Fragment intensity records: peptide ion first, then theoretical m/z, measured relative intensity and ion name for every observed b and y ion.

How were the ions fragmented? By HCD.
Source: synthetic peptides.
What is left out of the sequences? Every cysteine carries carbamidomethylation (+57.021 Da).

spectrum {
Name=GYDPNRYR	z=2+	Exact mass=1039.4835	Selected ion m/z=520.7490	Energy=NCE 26
#mz,INTENSITY,label
175.119,3,y1
221.092,2,b2
336.119,2,b3
338.182,1,y2
353.193,100,y5++
410.707,2,y6++
703.316,1,b6
705.379,1,y5
866.379,2,b7
}

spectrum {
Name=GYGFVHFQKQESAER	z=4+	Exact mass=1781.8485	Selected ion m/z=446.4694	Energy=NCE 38
#mz,INTENSITY,label
175.119,64,y1
221.092,14,b2
278.114,3,b3
304.162,20,y2
360.170,1,y6++
375.199,26,y3
420.542,16,y10+++
424.217,11,y7++
453.565,2,y11+++
462.231,100,y4
488.246,2,y8++
521.595,3,y13+++
561.781,12,y9++
591.273,90,y5
630.310,22,y10++
661.320,3,b11++
679.844,4,y11++
719.332,51,y6
847.427,28,y7
975.485,21,y8
1122.554,20,y9
}

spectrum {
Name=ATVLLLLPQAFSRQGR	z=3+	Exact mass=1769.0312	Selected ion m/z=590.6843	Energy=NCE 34
#mz,INTENSITY,label
173.092,10,b2
175.119,6,y1
232.140,1,y2
272.160,10,b3
360.199,1,y3
385.245,10,b4
475.252,1,y8++
498.329,3,b5
523.778,72,y9++
580.320,52,y10++
603.332,1,y5
611.413,5,b6
636.862,95,y11++
693.404,100,y12++
749.946,68,y13++
799.480,23,y14++
821.438,1,y7
850.004,1,y15++
949.496,1,y8
1046.549,7,y9
}

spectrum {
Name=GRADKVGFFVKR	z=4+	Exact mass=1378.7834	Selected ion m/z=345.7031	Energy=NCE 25
#mz,INTENSITY,label
175.119,16,y1
201.645,3,y3++
214.130,6,b2
264.648,3,b5++
275.179,19,y4++
284.841,4,y7+++
285.167,5,b3
303.214,44,y2
314.182,17,b6++
327.540,9,y8+++
342.693,3,b7++
348.713,16,y5++
377.224,100,y6++
389.561,2,y10+++
400.194,54,b4
402.282,34,y3
416.227,15,b8++
426.758,39,y7++
489.761,8,b9++
528.289,40,b5
549.351,37,y4
627.357,2,b6
684.379,1,b7
696.419,6,y5
753.441,14,y6
}

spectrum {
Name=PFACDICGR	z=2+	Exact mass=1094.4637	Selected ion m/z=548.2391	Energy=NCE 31
#mz,INTENSITY,label
175.119,9,y1
232.140,4,y2
245.128,32,b2
316.166,11,b3
390.660,2,y6++
392.171,8,y3
476.196,2,b4
499.713,2,y8++
505.255,20,y4
591.223,3,b5
620.282,15,y5
780.313,41,y6
851.350,100,y7
998.418,53,y8
}

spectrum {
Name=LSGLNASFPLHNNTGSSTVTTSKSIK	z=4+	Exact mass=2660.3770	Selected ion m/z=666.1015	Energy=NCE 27
#mz,INTENSITY,label
147.113,31,y1
201.123,91,b2
258.145,57,b3
347.229,9,y3
371.229,27,b4
382.729,25,y7++
432.263,14,y8++
475.324,6,y4
482.787,14,y9++
485.272,11,b5
526.303,11,y10++
556.309,10,b6
562.356,13,y5
598.330,13,y12++
624.666,60,y18+++
663.404,44,y6
673.688,40,y19+++
683.349,11,b13++
702.699,94,y20+++
726.378,91,y21+++
762.384,13,b15++
762.897,34,y15++
772.392,17,b23+++
802.087,19,y23+++
805.900,13,b16++
821.094,93,y24+++
831.426,36,y16++
849.416,15,b17++
850.105,76,y25+++
936.495,100,y18++
1010.029,36,y19++
1053.545,62,y20++
1089.063,18,y21++
1146.085,20,y22++
1195.653,15,y12
}

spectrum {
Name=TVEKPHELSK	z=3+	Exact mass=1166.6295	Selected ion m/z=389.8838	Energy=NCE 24
#mz,INTENSITY,label
147.113,8,y1
201.123,33,b2
234.145,6,y2
347.229,5,y3
355.695,11,y6++
419.743,20,y7++
476.271,21,y4
484.264,100,y8++
511.269,4,b9++
533.798,33,y9++
613.330,5,y5
692.373,6,b6
710.383,65,y6
821.415,4,b7
}

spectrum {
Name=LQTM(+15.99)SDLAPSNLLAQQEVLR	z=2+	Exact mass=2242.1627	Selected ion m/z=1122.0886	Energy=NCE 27
#mz,INTENSITY,label
175.119,5,y1
288.203,4,y2
343.198,2,b3
490.233,2,b4
516.314,2,y4
644.373,6,y5
692.292,7,b6
772.431,7,y6
805.376,6,b7
843.468,12,y7
876.413,15,b8
950.993,3,y17++
956.552,6,y8
1001.517,4,y18++
1069.636,4,y9
1287.625,4,b12
1367.764,100,y12
1438.801,27,y13
1551.885,5,y14
1666.912,3,y15
}

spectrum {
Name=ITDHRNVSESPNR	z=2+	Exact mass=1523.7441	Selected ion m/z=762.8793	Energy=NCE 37
#mz,INTENSITY,label
175.119,8,y1
369.188,6,b6++
386.215,6,y3
473.247,17,y4
598.300,100,y10++
689.321,10,y6
788.390,2,y7
902.433,14,y8
1052.512,3,b9
}

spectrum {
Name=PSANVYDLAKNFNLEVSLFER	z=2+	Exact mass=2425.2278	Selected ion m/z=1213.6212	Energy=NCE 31
#mz,INTENSITY,label
175.119,33,y1
185.092,8,b2
256.129,12,b3
304.162,10,y2
370.172,76,b4
451.230,29,y3
469.241,83,b5
564.314,13,y4
587.299,7,b11++
632.304,28,b6
651.346,55,y5
747.331,84,b7
750.414,43,y6
783.917,4,y13++
840.459,9,y14++
860.415,28,b8
879.457,34,y7
897.973,5,y15++
931.452,29,b9
979.505,21,y16++
992.541,19,y8
1029.039,11,y17++
1059.547,23,b10
1086.060,19,y18++
1106.584,39,y9
1121.579,22,y19++
1165.095,18,y20++
1173.590,15,b11
1253.652,49,y10
1320.658,10,b12
1367.695,100,y11
1434.701,6,b13
1495.790,57,y12
1547.785,2,b14
1566.828,45,y13
1679.911,20,y14
1794.938,15,y15
1958.002,11,y16
}

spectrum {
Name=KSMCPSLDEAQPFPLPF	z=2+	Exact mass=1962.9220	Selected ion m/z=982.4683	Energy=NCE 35
#mz,INTENSITY,label
166.086,2,y1
263.139,100,y2
473.276,3,y4
507.205,3,b4
524.726,2,b9++
560.244,2,b10++
624.273,2,b11++
672.800,1,b12++
717.397,1,y6
804.374,4,b7
919.401,3,b8
1048.444,4,b9
1119.481,4,b10
1247.539,12,b11
1491.661,1,b13
}

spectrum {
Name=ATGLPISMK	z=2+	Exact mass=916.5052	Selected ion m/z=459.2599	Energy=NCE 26
#mz,INTENSITY,label
147.113,9,y1
173.092,27,b2
230.114,6,b3
278.153,2,y2
288.165,9,y5++
343.198,8,b4
365.185,12,y3
423.741,7,y8++
575.322,100,y5
688.406,7,y6
745.428,85,y7
846.475,7,y8
}

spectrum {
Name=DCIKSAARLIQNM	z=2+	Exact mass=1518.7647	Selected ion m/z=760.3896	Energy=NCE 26
#mz,INTENSITY,label
150.058,8,y1
264.101,23,y2
276.065,100,b2
389.149,34,b3
392.160,35,y3
505.244,6,y4
508.271,5,b9++
517.244,8,b4
564.813,9,b10++
566.319,41,y10++
604.276,13,b5
618.328,4,y5
622.861,27,y11++
628.843,65,b11++
675.313,8,b6
685.864,71,b12++
702.876,70,y12++
746.350,5,b7
774.429,16,y6
845.466,24,y7
902.451,9,b8
916.503,31,y8
1003.535,100,y9
1015.535,13,b9
1128.619,42,b10
1131.630,45,y10
1244.714,8,y11
1256.678,11,b11
}